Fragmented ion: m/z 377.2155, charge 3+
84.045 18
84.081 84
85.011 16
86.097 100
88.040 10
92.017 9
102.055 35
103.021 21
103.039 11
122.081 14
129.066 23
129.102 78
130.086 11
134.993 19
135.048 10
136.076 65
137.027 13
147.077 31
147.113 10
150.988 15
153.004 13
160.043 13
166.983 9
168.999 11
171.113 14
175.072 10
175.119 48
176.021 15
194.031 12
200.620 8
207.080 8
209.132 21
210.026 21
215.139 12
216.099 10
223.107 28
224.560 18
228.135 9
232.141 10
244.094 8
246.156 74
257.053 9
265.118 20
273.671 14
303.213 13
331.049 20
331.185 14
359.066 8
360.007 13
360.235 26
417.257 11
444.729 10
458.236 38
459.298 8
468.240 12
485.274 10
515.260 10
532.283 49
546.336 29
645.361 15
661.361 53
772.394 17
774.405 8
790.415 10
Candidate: KLNEIDNKR
Conf.: 99%
Monoisotopic mass: 1128.6251 Da | Precursor error: -0.4 ppm | Matched intensity: 33% | Cleavages seen: 7 of 8 | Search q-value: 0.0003 | Protein's organism: Saccharomyces cerevisiae | Order taken from the database: K1-L2
Peak labels:
84.045 imm E-H2O
84.081 imm K-NH3
86.097 imm L/I
88.040 imm D
102.055 imm E
175.119 y1
200.620 y3-NH3^2
209.132 y3^2
303.213 y2
417.257 y3
444.729 y7^2
468.240 b4-NH3
485.274 b4
515.260 y4-NH3
532.283 y4
645.361 y5
774.405 y6

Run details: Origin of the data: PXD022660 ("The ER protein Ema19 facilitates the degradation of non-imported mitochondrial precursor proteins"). Species in the dataset: Chlamydomonas reinhardtii and Saccharomyces cerevisiae. Recorded for this sample: material: cell lysate; medium: full medium with 2% glucose; extract: GFP-Trap co-immunoprecipitation, on-bead tryptic digest. For digestion, trypsin was used. Acquisition was done on Q Exactive HF. These are deconvoluted peaks, so an ion of higher charge, the precursor included, can appear at its 1+ m/z.